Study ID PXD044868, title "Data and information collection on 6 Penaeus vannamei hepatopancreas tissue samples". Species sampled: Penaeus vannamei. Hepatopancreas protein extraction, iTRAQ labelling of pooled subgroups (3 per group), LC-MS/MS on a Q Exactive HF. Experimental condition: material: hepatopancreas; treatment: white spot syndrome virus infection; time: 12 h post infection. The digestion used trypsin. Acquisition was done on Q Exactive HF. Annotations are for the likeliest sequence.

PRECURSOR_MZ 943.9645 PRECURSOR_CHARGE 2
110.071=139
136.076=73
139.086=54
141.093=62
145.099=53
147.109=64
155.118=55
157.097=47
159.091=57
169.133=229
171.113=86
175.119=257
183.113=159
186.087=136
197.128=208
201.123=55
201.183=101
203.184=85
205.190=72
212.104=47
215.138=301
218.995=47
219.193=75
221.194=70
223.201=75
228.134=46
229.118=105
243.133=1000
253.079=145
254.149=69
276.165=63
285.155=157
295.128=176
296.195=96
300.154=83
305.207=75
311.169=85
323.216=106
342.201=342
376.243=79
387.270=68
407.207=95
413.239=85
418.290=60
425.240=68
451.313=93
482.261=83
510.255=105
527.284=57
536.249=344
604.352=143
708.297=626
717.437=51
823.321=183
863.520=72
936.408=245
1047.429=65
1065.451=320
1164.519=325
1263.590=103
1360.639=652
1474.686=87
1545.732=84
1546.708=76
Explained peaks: 243.133 is b2, 1360.639 is y12, 708.297 is y6, 536.249 is y4, 342.201 is b3, 1164.519 is y10, 1065.451 is y9, 215.138 is a2, 175.119 is y1, 936.408 is y8, 169.133 is internal-PV-28, 197.128 is internal-PV, 823.321 is y7, 285.155 is internal-VAN, 186.087 is internal-AN, 510.255 is b5-17, 229.118 is internal-EV, 1263.590 is y11, 296.195 is internal-PVV, 407.207 is y3, 1474.686 is y13, 171.113 is internal-VA, 311.169 is internal-NPV, 413.239 is b4, 1545.732 is y14, 300.154 is internal-EVA, 425.240 is internal-PVVE, 276.165 is y2, 527.284 is b5, 201.123 is internal-EV-28, 212.104 is internal-NP
What it could be:
* IEVANPVVELDGDEMTR: firm, 99%
Modifications: none
Molecular formula: C79H131N21O30S
Mass error: +2.8 ppm
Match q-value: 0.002
Precursor neutral mass: 1885.914 Da
Order not shown by the fragments: I1-E2, G12-D13